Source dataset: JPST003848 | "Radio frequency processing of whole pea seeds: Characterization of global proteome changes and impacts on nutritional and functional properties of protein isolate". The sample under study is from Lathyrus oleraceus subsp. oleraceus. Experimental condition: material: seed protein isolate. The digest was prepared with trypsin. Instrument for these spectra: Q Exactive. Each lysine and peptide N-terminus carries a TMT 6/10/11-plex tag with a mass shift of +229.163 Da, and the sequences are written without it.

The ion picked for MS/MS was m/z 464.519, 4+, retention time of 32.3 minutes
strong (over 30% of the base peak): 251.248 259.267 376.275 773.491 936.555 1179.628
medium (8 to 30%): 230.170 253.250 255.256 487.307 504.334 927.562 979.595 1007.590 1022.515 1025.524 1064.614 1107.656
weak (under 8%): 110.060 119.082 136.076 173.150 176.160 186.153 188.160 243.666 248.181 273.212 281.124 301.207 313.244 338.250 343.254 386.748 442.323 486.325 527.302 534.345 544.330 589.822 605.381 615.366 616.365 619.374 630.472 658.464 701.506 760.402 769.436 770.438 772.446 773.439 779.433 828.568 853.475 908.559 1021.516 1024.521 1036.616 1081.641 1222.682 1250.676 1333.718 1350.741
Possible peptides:
1. AKDYAGDATQK (0.99)
PTMs: only the fixed ones; Elemental formula: C73[13C]12H138N17[15N]3O25; Intensity explained: 46%; Bond coverage: 9 of 10; Source protein: Uncharacterized protein (KIW84_040763, A0A9D5AKI1); Protein positions: 319-329; Species: Pisum sativum; Stretches of unproven order: D7-A8
Fragment assignments:
136.076 → immonium Y
230.170 → tag ion
273.212 → a(1)
301.207 → b(1)
376.275 → y(1)
486.325 → y(2)-H2O
487.307 → y(2)-NH3
504.334 → y(2)
605.381 → y(3)
630.472 → a(2)
658.464 → b(2)
773.439 → y(5)-H2O
773.491 → b(3)
908.559 → a(4)
936.555 → b(4)
979.595 → a(5)
1007.590 → b(5)
1036.616 → a(6)
1064.614 → b(6)
1222.682 → a(8)
1250.676 → b(8)
1333.718 → b(9)-H2O